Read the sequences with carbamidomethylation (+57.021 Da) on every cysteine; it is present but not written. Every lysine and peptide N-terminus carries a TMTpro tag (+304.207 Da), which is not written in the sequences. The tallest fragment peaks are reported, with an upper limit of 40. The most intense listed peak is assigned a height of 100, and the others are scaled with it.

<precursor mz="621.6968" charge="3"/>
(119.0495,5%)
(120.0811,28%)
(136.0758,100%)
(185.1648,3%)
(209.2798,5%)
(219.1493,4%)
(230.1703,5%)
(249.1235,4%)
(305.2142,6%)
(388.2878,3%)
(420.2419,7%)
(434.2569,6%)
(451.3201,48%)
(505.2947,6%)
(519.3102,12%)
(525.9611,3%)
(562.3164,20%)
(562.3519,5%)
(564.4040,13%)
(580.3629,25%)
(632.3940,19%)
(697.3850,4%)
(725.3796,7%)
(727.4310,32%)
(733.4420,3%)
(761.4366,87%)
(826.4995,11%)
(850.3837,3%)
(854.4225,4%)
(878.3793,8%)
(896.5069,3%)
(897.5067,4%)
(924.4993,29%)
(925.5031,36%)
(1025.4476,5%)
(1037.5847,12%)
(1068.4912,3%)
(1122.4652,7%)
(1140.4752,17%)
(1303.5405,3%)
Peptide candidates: {"DVLEYIVFEK": "almost certain"}
PTMs: only the fixed ones | Error: -0.0 ppm | Matched intensity: 71% | Cleavages seen: 9 of 9 | Observed mass: 1862.069 Da
Annotated peaks: {"immonium Y": 136.0758, "b4": 761.4366, "y1": 451.3201, "y3": 727.4310, "b5": 924.4993, "immonium F": 120.0811, "y2": 580.3629, "b3": 632.3940, "b2": 519.3102, "b6": 1037.5847, "y4": 826.4995, "b1": 420.2419, "tag ion": 305.2142, "y2-H2O": 562.3519, "a4": 733.4420, "a5": 896.5069}

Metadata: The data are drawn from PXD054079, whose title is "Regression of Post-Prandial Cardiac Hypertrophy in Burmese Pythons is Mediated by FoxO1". The specimen is from Python bivittatus. Sample conditions: material: heart ventricle tissue; mixed: pooled feeding timepoints (TMT multiplex). The protein sample was treated with trypsin for digestion. Data acquired on Q Exactive HF-X. Processing: isotope clusters collapsed and converted to charge 1; other peaks left as measured.